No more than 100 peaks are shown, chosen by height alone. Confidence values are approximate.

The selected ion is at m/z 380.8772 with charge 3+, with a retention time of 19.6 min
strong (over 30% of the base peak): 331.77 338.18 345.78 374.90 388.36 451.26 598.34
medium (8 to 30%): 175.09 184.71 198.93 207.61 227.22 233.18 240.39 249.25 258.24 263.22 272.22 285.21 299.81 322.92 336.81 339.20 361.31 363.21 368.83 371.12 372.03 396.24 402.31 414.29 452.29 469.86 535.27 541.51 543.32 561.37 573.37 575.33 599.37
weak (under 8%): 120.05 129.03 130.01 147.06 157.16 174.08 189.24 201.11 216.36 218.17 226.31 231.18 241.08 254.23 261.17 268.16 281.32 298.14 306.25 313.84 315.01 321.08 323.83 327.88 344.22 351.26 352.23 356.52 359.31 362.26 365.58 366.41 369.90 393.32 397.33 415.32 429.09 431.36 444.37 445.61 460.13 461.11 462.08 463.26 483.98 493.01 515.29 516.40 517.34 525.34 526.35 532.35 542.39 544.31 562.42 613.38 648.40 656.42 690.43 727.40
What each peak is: 175.09 is y1 +R | 338.18 is y2 +Y | 451.26 is y3 +L | 598.34 is y4 +F | 299.81 is y4++ | 727.40 is y5 +E | 285.21 is b2 +RK | 414.29 is b3 +E | 207.61 is b3++ | 543.32 is b4 +E | 272.22 is b4++ | 690.43 is b5 +F | 345.78 is b5++ | 402.31 is b6++ +L | 396.24 is b3-H2O | 336.81 is b5-H2O++ | 374.90 is parent-H2O+++ | 120.05 is immonium F | 397.33 is b3-H2O 13C | 452.29 is y3 13C | 544.31 is b4 13C | 599.37 is y4 13C
Interpretation: RKEEFLYR (0.99)
Monoisotopic mass: 1139.6087 Da | Precursor mass error: +0.9 ppm | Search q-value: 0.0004

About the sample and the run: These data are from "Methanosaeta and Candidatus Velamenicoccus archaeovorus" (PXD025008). Experimental condition: run type: fraction series; organism: Methanosaeta and Candidatus Velamenicoccus archaeovorus (enrichment culture); material: cells; medium: methanogenic medium with limonene as carbon source; fraction: gel slice 10. Proteins were digested with trypsin. Fragment spectra were generated by CID and measured on LTQ Orbitrap Velos. MS2 resolution: low (0.5 m/z tolerance).